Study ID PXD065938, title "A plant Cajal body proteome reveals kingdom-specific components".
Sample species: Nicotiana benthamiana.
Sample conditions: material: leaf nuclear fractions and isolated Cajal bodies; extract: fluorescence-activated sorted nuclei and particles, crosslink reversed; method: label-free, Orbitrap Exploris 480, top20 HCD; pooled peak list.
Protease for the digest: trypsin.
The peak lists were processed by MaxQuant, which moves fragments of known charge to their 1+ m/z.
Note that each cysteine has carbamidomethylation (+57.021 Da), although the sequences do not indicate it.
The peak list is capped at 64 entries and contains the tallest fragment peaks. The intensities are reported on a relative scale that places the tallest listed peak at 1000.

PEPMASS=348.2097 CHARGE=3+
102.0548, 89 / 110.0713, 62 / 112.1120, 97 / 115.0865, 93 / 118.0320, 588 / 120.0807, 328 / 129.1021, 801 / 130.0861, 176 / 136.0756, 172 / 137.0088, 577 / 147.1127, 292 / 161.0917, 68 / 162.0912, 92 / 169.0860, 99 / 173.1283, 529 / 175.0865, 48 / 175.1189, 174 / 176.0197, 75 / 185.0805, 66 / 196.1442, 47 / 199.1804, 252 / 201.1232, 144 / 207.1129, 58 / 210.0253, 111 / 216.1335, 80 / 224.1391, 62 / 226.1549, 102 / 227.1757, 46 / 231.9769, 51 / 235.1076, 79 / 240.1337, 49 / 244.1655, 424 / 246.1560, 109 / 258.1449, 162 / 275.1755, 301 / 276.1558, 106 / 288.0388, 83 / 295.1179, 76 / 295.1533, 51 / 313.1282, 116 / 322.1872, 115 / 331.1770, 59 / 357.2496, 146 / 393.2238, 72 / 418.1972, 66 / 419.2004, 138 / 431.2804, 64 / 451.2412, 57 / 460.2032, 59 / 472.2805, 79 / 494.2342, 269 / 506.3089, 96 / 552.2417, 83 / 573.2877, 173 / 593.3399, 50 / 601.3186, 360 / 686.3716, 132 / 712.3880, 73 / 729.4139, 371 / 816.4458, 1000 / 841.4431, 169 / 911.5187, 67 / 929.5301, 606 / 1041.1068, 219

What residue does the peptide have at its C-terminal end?
Lysine, K.

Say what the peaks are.
y1 = 147.1127; y2 = 244.1655; y3 = 357.2496; y4 = 472.2805; y5 = 601.3186; y6 = 729.4139; y7 = 816.4458; y8 = 929.5301; b2 = 227.1757; b6 = 686.3716; y1-H2O = 129.1021; y1-NH3 = 130.0861; y2-H2O = 226.1549; y6-NH3 = 712.3880; y8-H2O = 911.5187; a2 = 199.1804; SKED internal = 460.2032; immonium E = 102.0548

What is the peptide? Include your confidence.
1) ILSKEDLPK [confident]

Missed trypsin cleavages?
1: after K4.

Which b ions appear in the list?
b2 and b6.

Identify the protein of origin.
KH domain-containing protein At4g18375 (LOC104215751, A0A1U7V720, Nicotiana sylvestris), residues 403 to 411 (not unique: other genes encoding it, 2).